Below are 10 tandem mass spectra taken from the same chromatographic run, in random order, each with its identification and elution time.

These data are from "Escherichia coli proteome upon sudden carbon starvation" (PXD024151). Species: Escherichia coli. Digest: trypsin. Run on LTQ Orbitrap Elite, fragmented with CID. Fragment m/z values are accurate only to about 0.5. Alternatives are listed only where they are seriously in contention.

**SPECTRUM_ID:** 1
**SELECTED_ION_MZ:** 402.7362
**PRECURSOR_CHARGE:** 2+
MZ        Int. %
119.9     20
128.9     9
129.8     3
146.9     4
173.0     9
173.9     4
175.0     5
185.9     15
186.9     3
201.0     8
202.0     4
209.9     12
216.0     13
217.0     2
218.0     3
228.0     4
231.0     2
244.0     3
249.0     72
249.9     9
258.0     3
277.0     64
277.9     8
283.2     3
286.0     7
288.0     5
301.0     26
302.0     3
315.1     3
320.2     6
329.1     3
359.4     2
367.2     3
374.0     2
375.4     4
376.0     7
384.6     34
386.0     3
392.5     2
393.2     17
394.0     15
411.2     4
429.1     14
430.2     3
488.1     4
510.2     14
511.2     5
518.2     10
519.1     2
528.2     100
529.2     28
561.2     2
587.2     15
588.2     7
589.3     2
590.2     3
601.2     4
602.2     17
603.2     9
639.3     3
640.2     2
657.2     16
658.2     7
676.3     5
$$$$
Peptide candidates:
* FEVKGPK 99%
Peak labels:
128.9 → y(1)-H2O+
146.9 → y(1)+
244.0 → y(2)+
249.0 → a(2)+
277.0 → b(2)+
301.0 → y(3)+
376.0 → b(3)+
411.2 → y(4)-H2O+
429.1 → y(4)+
430.2 → y(4)+ isotope
510.2 → y(5)-H2O+
528.2 → y(5)+
529.2 → y(5)+ isotope
561.2 → b(5)+
639.3 → y(6)-H2O+
657.2 → y(6)+
Retention time: 22.9 min

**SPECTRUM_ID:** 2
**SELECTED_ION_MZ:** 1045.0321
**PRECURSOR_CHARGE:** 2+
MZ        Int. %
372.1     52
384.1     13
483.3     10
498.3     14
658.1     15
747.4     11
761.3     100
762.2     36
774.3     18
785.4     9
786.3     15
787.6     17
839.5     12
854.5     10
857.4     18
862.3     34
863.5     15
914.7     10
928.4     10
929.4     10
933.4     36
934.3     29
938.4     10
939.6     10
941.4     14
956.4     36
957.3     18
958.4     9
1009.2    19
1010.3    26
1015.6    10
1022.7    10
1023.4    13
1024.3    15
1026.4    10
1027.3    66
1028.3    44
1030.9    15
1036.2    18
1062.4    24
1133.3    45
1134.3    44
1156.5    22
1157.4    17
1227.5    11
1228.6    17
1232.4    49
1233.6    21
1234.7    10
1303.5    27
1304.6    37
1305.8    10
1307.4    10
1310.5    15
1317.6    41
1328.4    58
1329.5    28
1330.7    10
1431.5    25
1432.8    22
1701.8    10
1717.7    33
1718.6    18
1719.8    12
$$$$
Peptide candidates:
* TAQELDKAVAEATPYEPAGK 99%
Peak labels:
372.1 → y(4)+
658.1 → b(6)+
761.3 → y(7)+
762.2 → y(7)+ isotope
786.3 → b(7)+
857.4 → b(8)+
862.3 → y(8)+
863.5 → y(8)+ isotope
928.4 → a(9)+
933.4 → y(9)+
938.4 → b(9)-H2O+
956.4 → b(9)+
957.3 → b(9)+ isotope
1010.3 → b(10)-NH3+
1027.3 → b(10)+
1028.3 → b(10)+ isotope
1036.2 → precursor-H2O++
1062.4 → y(10)+
1133.3 → y(11)+
1156.5 → b(11)+
1157.4 → b(11)+ isotope
1227.5 → b(12)+
1232.4 → y(12)+
1233.6 → y(12)+ isotope
1303.5 → y(13)+
1310.5 → b(13)-H2O+
1328.4 → b(13)+
1329.5 → b(13)+ isotope
1717.7 → b(16)+
1718.6 → b(16)+ isotope
Retention time: 87.5 min

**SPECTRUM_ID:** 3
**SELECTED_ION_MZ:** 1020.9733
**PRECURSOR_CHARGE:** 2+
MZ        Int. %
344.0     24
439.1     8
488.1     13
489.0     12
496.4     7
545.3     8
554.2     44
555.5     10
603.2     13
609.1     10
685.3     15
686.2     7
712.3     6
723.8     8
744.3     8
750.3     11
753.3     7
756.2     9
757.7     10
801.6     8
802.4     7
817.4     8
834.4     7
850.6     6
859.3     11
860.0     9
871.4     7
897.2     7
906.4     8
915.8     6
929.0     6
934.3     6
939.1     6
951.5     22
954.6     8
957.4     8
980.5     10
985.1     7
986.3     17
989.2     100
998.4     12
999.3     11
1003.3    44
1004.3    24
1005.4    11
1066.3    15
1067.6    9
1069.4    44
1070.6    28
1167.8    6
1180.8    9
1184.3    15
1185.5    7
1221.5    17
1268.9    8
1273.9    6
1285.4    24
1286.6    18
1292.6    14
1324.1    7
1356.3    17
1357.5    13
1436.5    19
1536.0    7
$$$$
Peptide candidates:
* [Gln->pyro-Glu]-QVIDDMATDATM[Oxidation]FDVNKK 99%
Peak labels:
439.1 → b(4)+
488.1 → y(4)+
554.2 → b(5)+
603.2 → y(5)+
685.3 → b(6)+
686.2 → b(6)+ isotope
744.3 → y(13)++
750.3 → y(6)+
756.2 → b(7)+
859.3 → y(15)++
897.2 → y(7)+
915.8 → y(16)++
998.4 → y(8)+
1069.4 → y(9)+
1184.3 → y(10)+
1185.5 → y(10)+ isotope
1285.4 → y(11)+
1286.6 → y(11)+ isotope
Retention time: 119.8 min

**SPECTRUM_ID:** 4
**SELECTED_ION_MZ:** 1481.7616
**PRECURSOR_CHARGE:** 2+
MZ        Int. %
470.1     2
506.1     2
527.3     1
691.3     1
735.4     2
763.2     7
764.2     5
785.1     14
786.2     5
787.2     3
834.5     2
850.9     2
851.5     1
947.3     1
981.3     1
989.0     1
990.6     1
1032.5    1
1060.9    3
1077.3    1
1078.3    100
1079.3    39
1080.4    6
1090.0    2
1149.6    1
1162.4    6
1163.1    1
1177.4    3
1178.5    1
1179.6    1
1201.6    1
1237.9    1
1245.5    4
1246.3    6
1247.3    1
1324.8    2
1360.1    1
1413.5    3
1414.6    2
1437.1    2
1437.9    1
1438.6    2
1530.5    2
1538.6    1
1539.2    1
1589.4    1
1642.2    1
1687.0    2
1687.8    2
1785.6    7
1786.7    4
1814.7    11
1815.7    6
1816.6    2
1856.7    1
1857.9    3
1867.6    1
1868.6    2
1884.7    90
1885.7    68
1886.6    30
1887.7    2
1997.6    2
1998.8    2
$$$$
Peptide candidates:
* LMNLPAPNPEAPREGVVVPPVPDQEPEA 99%
Peak labels:
785.1 → y(7)+
786.2 → y(7)+ isotope
1078.3 → y(10)+
1079.3 → y(10)+ isotope
1162.4 → y(22)++
1177.4 → y(11)+
1178.5 → y(11)+ isotope
1245.5 → b(12)+
1437.1 → b(27)++
1785.6 → b(17)+
1786.7 → b(17)+ isotope
1814.7 → y(17)+
1815.7 → y(17)+ isotope
1868.6 → y(18)-NH3+
1884.7 → b(18)+
1885.7 → y(18)+
1886.6 → y(18)+ isotope
Retention time: 119.5 min

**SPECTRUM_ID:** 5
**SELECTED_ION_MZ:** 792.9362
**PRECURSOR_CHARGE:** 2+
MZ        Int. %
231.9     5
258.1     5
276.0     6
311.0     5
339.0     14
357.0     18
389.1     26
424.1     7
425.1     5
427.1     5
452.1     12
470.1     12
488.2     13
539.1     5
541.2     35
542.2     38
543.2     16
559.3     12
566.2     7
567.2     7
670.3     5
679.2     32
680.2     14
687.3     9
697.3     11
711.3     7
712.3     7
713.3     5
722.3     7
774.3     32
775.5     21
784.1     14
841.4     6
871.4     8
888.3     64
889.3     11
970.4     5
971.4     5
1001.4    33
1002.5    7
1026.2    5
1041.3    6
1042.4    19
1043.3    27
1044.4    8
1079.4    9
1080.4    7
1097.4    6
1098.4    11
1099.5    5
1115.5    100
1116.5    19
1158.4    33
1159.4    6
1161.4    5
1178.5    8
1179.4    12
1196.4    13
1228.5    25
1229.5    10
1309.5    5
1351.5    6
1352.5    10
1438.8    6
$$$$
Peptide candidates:
* ENLINLNSQAVLEK 99%
Peak labels:
258.1 → y(2)-H2O+
276.0 → y(2)+
339.0 → b(3)-H2O+
357.0 → b(3)+
389.1 → y(3)+
452.1 → b(4)-H2O+
470.1 → b(4)+
488.2 → y(4)+
541.2 → y(5)-H2O+
542.2 → y(5)-NH3+
543.2 → y(5)-NH3+ isotope
559.3 → y(5)+
566.2 → b(5)-H2O+
567.2 → b(5)-NH3+
670.3 → y(6)-NH3+
679.2 → b(6)-H2O+
687.3 → y(6)+
697.3 → b(6)+
774.3 → y(7)+
775.5 → y(7)+ isotope
784.1 → precursor-H2O++
871.4 → y(8)-NH3+
888.3 → y(8)+
889.3 → y(8)+ isotope
1001.4 → y(9)+
1002.5 → y(9)+ isotope
1079.4 → b(10)-H2O+
1097.4 → b(10)+
1098.4 → y(10)-NH3+
1099.5 → y(10)-NH3+ isotope
1115.5 → y(10)+
1116.5 → y(10)+ isotope
1178.5 → b(11)-H2O+
1179.4 → b(11)-NH3+
1196.4 → b(11)+
1228.5 → y(11)+
1229.5 → y(11)+ isotope
1309.5 → b(12)+
Retention time: 104.2 min

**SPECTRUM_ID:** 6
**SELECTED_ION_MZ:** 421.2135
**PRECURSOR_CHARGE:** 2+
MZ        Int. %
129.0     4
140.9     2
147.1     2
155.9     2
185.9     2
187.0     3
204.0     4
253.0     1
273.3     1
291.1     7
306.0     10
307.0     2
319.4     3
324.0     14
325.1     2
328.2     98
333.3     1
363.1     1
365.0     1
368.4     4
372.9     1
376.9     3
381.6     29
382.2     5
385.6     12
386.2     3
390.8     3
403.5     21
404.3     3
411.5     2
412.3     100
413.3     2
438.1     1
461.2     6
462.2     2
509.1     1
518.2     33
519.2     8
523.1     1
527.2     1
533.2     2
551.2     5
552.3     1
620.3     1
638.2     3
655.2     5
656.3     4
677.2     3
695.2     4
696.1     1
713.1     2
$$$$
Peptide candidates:
* ADHGGISGK 99%
Peak labels:
129.0 → y(1)-H2O+
147.1 → y(1)+
185.9 → y(2)-H2O+
204.0 → y(2)+
291.1 → y(3)+
306.0 → b(3)-H2O+
324.0 → b(3)+
328.2 → y(7)++
385.6 → y(8)++
386.2 → y(4)-H2O+
404.3 → y(4)+
412.3 → precursor-H2O++
461.2 → y(5)+
462.2 → y(5)+ isotope
518.2 → y(6)+
519.2 → y(6)+ isotope
551.2 → b(6)+
552.3 → b(6)+ isotope
655.2 → y(7)+
677.2 → b(8)-H2O+
695.2 → b(8)+
696.1 → b(8)+ isotope
Retention time: 7.3 min

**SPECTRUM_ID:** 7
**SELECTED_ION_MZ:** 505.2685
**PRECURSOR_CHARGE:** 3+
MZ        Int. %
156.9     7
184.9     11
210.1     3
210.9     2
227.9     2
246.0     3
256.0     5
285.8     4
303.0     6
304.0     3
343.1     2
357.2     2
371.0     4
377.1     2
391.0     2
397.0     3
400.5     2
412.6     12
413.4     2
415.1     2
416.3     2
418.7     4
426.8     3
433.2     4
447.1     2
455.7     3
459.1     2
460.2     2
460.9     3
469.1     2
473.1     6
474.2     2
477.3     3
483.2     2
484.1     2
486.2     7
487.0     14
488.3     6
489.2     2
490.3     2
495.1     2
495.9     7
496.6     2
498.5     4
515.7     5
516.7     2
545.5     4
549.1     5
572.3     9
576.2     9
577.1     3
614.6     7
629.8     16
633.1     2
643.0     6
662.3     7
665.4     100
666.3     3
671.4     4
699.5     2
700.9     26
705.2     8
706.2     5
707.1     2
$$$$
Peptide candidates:
* IAADIDDSELKAPR 99%
Peak labels:
184.9 → b(2)+
256.0 → b(3)+
371.0 → b(4)+
572.3 → y(10)++
629.8 → y(11)++
665.4 → y(12)++
700.9 → y(13)++
Retention time: 66.2 min

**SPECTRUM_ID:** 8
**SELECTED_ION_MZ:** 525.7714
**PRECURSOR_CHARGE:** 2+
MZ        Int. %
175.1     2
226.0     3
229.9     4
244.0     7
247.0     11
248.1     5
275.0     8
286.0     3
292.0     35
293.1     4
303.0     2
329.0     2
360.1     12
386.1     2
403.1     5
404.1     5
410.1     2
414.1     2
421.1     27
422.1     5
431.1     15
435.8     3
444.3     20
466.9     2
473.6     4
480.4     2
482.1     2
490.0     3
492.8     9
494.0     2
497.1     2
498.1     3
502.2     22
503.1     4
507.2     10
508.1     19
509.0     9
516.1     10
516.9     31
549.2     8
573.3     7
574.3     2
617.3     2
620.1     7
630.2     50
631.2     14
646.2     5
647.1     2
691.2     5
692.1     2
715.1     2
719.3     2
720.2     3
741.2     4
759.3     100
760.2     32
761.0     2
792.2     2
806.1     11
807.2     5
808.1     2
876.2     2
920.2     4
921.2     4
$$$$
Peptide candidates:
* YKEGAAAGGAR 99%
Peak labels:
175.1 → y(1)+
275.0 → b(2)-NH3+
292.0 → b(2)+
303.0 → y(3)+
360.1 → y(4)+
403.1 → b(3)-H2O+
404.1 → b(3)-NH3+
414.1 → y(5)-NH3+
421.1 → b(3)+
422.1 → b(3)+ isotope
431.1 → y(5)+
444.3 → y(10)++
502.2 → y(6)+
503.1 → y(6)+ isotope
516.9 → precursor-H2O++
549.2 → b(5)+
573.3 → y(7)+
574.3 → y(7)+ isotope
620.1 → b(6)+
630.2 → y(8)+
631.2 → y(8)+ isotope
691.2 → b(7)+
692.1 → b(7)+ isotope
741.2 → y(9)-H2O+
759.3 → y(9)+
760.2 → y(9)+ isotope
Retention time: 9.3 min

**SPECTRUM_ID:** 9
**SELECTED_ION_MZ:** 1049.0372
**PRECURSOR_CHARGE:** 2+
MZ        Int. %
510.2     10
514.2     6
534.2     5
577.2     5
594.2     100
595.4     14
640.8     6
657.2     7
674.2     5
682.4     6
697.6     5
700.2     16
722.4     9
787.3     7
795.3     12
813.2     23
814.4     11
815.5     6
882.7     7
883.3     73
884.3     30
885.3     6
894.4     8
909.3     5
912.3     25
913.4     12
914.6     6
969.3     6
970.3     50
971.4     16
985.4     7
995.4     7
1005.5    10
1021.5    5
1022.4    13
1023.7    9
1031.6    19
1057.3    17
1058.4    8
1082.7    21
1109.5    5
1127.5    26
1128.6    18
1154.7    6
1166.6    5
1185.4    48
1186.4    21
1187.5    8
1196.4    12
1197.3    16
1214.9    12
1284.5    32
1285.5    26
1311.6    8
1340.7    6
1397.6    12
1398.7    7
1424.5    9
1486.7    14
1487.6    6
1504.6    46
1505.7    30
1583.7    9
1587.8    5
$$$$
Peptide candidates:
* ASELLGEIVQSSPEFTYAR 99%
Peak labels:
510.2 → y(4)+
514.2 → b(5)+
657.2 → y(5)+
700.2 → b(7)+
795.3 → b(8)-H2O+
813.2 → b(8)+
814.4 → b(8)+ isotope
883.3 → y(7)+
884.3 → y(7)+ isotope
894.4 → b(9)-H2O+
912.3 → b(9)+
913.4 → b(9)+ isotope
970.3 → y(8)+
971.4 → y(8)+ isotope
1022.4 → b(10)-H2O+
1057.3 → y(9)+
1058.4 → y(9)+ isotope
1109.5 → b(11)-H2O+
1127.5 → b(11)+
1128.6 → b(11)+ isotope
1185.4 → y(10)+
1186.4 → y(10)+ isotope
1196.4 → b(12)-H2O+
1284.5 → y(11)+
1285.5 → y(11)+ isotope
1311.6 → b(13)+
1397.6 → y(12)+
1398.7 → y(12)+ isotope
1583.7 → y(14)+
1587.8 → b(15)+
Retention time: 135.5 min

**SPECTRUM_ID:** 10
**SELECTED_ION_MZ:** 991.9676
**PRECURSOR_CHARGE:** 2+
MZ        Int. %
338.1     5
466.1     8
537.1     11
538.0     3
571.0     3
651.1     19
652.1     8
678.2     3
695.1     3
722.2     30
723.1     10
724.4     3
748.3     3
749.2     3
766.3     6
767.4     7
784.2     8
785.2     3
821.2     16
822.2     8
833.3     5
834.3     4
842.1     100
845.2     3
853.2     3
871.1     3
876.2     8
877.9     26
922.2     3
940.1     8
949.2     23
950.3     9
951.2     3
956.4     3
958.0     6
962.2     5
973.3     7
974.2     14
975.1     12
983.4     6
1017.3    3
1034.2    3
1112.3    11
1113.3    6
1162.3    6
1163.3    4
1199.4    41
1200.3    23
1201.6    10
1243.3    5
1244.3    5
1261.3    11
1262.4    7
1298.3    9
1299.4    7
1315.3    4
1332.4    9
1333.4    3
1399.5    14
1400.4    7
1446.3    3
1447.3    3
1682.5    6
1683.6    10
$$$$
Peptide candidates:
* NDAPGETVSYQVANAQYR 99%
Peak labels:
466.1 → y(3)+
537.1 → y(4)+
538.0 → y(4)+ isotope
651.1 → y(5)+
652.1 → y(5)+ isotope
722.2 → y(6)+
723.1 → y(6)+ isotope
766.3 → b(8)-H2O+
784.2 → b(8)+
785.2 → b(8)+ isotope
821.2 → y(7)+
822.2 → y(7)+ isotope
842.1 → y(15)++
853.2 → b(9)-H2O+
871.1 → b(9)+
949.2 → y(8)+
950.3 → y(8)+ isotope
1017.3 → b(10)-NH3+
1034.2 → b(10)+
1112.3 → y(9)+
1113.3 → y(9)+ isotope
1162.3 → b(11)+
1163.3 → b(11)+ isotope
1199.4 → y(10)+
1200.3 → y(10)+ isotope
1243.3 → b(12)-H2O+
1244.3 → b(12)-NH3+
1261.3 → b(12)+
1262.4 → b(12)+ isotope
1298.3 → y(11)+
1299.4 → y(11)+ isotope
1315.3 → b(13)-NH3+
1332.4 → b(13)+
1333.4 → b(13)+ isotope
1399.5 → y(12)+
1400.4 → y(12)+ isotope
1446.3 → b(14)+
1447.3 → b(14)+ isotope
1682.5 → y(15)+
Retention time: 76.6 min